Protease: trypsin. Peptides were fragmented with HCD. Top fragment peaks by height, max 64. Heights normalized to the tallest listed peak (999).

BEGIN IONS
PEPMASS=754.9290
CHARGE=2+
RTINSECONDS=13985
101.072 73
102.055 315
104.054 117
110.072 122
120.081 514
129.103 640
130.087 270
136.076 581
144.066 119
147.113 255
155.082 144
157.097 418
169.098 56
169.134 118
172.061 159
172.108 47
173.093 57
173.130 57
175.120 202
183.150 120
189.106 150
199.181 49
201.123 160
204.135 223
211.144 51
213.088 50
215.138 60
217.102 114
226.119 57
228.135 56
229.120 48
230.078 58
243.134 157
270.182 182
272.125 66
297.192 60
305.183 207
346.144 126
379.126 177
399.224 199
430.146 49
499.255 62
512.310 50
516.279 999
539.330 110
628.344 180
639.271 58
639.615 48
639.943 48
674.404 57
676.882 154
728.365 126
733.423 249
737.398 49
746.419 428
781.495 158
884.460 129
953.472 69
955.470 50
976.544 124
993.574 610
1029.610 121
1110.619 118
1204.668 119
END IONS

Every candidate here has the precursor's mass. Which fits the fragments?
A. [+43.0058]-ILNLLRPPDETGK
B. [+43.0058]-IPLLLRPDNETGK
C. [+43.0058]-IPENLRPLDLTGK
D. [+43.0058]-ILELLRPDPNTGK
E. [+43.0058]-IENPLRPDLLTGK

D: [+43.0058]-ILELLRPDPNTGK.

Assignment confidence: 99%
Peaks accounted for: 516.279 y5, 129.103 a1, 993.574 b8, 746.419 parent-NH3^2, 157.097 b1, 102.055 imm. E, 130.087 y1-NH3, 147.113 y1, 204.135 y2, 305.183 y3, 399.224 b3, 270.182 b2, 781.495 b6, 243.134 int LE, 676.882 y12^2, 884.460 y8, 728.365 y7, 976.544 b8-NH3, 1204.668 b10, 1110.619 y10, 499.255 y5-NH3, 215.138 int LE-CO, 213.088 int PD, 512.310 b4